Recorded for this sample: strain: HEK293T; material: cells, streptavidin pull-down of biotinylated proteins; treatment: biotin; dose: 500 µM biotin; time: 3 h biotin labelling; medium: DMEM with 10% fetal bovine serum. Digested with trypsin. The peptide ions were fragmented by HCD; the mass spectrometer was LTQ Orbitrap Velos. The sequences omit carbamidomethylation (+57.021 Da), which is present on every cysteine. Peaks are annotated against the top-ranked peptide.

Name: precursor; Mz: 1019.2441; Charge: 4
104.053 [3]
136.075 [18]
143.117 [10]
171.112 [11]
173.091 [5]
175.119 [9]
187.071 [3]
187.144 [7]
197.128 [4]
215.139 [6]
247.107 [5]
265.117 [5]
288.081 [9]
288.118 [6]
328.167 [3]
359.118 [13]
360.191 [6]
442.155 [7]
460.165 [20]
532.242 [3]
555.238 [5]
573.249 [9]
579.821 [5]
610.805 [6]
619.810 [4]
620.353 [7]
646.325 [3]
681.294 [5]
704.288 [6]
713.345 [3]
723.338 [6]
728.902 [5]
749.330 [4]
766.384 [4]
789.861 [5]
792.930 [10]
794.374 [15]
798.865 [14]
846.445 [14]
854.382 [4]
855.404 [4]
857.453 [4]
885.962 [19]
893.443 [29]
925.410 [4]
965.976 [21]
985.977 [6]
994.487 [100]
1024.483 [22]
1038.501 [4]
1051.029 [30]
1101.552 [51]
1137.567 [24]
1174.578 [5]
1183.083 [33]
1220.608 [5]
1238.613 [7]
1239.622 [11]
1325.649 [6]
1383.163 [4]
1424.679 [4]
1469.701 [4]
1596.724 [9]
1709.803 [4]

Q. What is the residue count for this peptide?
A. 38 residues long.

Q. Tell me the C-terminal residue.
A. R (arginine).

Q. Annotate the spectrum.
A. 175.12 (y1+), 620.35 (y5+), 846.45 (y7+), 579.82 (y10++), 728.90 (y13++), 792.93 (y14++), 857.45 (y15++), 885.96 (y16++), 965.98 (y17++), 994.49 (y18++), 1051.03 (y19++), 1101.55 (y20++), 1183.08 (y21++), 1239.62 (y22++), 1325.65 (y24++), 1383.16 (y25++), 171.11 (b2+), 681.29 (b7+), 794.37 (b8+), 893.44 (b9+), 1024.48 (b10+), 1137.57 (b11+), 1238.61 (b12+), 619.81 (b12++), 1424.68 (b14+), 1596.72 (b16+), 798.87 (b16++), 1709.80 (b17+), 855.40 (b17++), 985.98 (y18-NH3++), 1174.58 (y21-NH3++), 1220.61 (b12-H2O+), 610.81 (b12-H2O++), 646.33 (b13-H2O++), 789.86 (b16-H2O++), 143.12 (a2+), 766.38 (a8+), 173.09 (internal TA), 187.07 (internal AD), 187.14 (internal LT-CO), 197.13 (internal VP), 215.14 (internal LT), 247.11 (internal YT-H2O), 265.12 (internal YT), 288.08 (internal DGD), 288.12 (internal TAD), 359.12 (internal ADGD), 104.05 (immonium M), 136.08 (immonium Y)

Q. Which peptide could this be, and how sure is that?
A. VASGNDHLVMLTADGDLYTLGCGEQGQLGRVPELFANR
Confidence in the match: 90%
Competing matches: none found

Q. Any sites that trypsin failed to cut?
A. Yes, 1: after R30.

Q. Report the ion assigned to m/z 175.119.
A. Ion y1+ is the peak at m/z 175.119: the last residue (R), charge 1+.

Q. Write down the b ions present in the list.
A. b2, b7, b8, b9, b10, b11, b12, b14, b16 and b17.

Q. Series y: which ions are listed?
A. y1, y5, y7, y10, y13, y14, y15, y16, y17, y18, y19, y20, y21, y22, y24 and y25.